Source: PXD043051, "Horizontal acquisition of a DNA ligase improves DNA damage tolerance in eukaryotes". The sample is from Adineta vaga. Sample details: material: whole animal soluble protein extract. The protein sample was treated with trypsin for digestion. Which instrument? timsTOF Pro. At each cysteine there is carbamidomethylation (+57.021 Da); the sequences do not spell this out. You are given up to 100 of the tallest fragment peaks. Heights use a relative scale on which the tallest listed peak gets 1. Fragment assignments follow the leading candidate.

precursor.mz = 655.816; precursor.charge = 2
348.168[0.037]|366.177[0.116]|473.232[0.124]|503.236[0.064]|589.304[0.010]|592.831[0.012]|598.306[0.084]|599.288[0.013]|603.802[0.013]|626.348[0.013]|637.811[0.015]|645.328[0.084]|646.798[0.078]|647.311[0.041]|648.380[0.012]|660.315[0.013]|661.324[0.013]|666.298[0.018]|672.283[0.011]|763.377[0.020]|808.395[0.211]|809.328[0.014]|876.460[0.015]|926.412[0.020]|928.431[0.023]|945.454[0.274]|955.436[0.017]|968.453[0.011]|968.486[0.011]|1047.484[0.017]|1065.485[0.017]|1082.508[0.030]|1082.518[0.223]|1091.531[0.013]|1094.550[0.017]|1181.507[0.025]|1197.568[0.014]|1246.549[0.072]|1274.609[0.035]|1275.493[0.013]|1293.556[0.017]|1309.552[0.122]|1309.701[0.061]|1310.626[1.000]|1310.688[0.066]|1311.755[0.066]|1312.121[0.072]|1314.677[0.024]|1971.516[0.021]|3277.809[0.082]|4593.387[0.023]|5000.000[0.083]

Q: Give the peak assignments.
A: 645.33 (y5), 808.40 (y6), 945.45 (y7), 473.23 (y7²⁺), 1082.51 (y8), 598.31 (y9²⁺), 366.18 (b3), 503.24 (b4), 666.30 (b5), 928.43 (y7-NH3), 1065.49 (y8-NH3), 589.30 (y9-H2O²⁺), 348.17 (b3-H2O), 647.31 (p-NH3²⁺), 1310.63 (p)

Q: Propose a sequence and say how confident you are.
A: DIHHYNEQVR
Probability correct: 0.99
Alternative assignments: -

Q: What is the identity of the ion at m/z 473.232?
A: Peak at m/z 473.232, assigned y7²⁺: the last 7 residues (HYNEQVR), charge 2+.

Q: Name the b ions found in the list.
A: b3, b4 and b5.

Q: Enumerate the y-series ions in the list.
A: y5, y6, y7, y8 and y9.